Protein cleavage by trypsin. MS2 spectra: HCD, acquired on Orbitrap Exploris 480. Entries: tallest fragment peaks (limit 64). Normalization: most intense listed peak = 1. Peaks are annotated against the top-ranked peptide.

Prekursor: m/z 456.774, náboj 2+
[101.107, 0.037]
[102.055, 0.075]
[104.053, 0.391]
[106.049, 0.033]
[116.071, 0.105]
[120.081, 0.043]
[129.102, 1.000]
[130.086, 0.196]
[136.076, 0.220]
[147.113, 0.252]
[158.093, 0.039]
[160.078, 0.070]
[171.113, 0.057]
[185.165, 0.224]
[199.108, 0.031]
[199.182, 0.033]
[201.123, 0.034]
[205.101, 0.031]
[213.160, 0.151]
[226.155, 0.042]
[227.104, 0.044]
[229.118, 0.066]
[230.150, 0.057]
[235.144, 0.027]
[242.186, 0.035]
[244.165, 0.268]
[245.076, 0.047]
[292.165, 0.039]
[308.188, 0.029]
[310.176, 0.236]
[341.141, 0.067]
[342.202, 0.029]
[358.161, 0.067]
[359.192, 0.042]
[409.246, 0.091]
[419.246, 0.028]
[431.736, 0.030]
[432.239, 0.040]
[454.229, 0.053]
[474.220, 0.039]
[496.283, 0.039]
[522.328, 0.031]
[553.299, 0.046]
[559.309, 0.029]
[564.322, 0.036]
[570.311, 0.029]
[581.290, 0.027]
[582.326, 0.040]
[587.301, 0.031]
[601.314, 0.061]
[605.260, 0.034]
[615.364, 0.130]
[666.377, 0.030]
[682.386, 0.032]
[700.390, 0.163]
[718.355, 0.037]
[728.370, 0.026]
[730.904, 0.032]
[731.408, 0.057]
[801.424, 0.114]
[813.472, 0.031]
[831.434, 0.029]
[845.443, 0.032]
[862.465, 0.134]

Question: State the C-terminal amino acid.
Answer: Lysine, symbol K.

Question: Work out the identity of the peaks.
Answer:
y1 147.113
y2 244.165
y3 359.192
y5 601.314
y6 700.390
y7 813.472
b2 213.160
y1-18 129.102
y1-17 130.086
y2-18 226.155
y6-18 682.386
a2 185.165
int LVE 342.202
int EID 358.161
imm(K) 101.107
imm(E) 102.055

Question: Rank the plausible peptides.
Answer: VLVEIDPK
Est. probability: 0.99
Other contenders: none found
Another precursor seems to contribute: MTKEDIIKPENLVYK/4 at m/z 456.00, with y2 310.176, y3 409.246, y4 522.328, b5 605.260, y7 862.465